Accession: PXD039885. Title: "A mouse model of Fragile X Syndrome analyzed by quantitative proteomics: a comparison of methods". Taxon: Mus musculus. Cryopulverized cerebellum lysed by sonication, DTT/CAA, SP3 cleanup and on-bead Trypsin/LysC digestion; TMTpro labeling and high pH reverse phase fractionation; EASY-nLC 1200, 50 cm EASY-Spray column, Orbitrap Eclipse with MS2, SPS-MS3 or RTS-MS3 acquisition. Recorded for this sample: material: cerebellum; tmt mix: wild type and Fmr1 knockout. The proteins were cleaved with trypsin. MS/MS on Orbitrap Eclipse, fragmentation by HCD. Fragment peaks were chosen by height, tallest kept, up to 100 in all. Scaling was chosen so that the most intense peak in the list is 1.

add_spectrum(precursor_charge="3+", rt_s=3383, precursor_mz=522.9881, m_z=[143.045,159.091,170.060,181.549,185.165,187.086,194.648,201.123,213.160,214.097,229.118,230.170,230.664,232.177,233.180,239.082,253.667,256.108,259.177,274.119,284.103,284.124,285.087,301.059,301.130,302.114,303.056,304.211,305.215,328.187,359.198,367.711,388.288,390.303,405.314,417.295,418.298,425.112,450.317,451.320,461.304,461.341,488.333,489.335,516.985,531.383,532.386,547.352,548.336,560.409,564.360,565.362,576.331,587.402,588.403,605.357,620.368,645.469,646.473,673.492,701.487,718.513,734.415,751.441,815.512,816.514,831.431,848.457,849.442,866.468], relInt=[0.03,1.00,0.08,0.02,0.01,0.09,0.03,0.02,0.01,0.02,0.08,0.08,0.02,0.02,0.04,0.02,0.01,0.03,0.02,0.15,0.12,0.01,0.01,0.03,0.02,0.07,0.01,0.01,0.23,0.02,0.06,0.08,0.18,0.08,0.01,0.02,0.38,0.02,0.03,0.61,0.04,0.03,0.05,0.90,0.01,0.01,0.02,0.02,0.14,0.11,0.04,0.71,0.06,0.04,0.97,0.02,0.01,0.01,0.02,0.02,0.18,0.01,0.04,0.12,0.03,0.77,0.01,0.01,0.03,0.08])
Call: [TMTpro]-LAVLDWNK[TMTpro]
Confidence: 99%
PTMs: a TMTpro tag on the N-terminus and a TMTpro tag on K8
Monoisotopic mass: 1565.9427 Da
Matched intensity: 83%
Cleavages seen: 7 of 7
Protein: Thialysine N-epsilon-acetyltransferase (Sat2, Q6P8J2)
Residues: 127-134
Taxon: Mus musculus
Neutral mass: 1565.942 Da
Order not shown by the fragments: none
Ions assigned:
| m/z | ion |
|---|---|
| 159.091 | imm W |
| 185.165 | int VL-28 |
| 201.123 | int LD-28 |
| 213.160 | int VL |
| 229.118 | int LD |
| 274.119 | int DW-28 |
| 301.130 | int WN |
| 302.114 | int DW |
| 305.215 | tag ion |
| 328.187 | int VLD |
| 367.711 | y3-17^2 |
| 390.303 | a1 |
| 418.298 | b1 |
| 451.320 | y1 |
| 461.341 | a2 |
| 489.335 | b2 |
| 516.985 | parent-18^3 |
| 547.352 | y2-18 |
| 548.336 | y2-17 |
| 560.409 | a3 |
| 565.362 | y2 |
| 588.403 | b3 |
| 673.492 | a4 |
| 701.487 | b4 |
| 734.415 | y3-17 |
| 751.441 | y3 |
| 816.514 | b5 |
| 848.457 | y4-18 |
| 849.442 | y4-17 |
| 866.468 | y4 |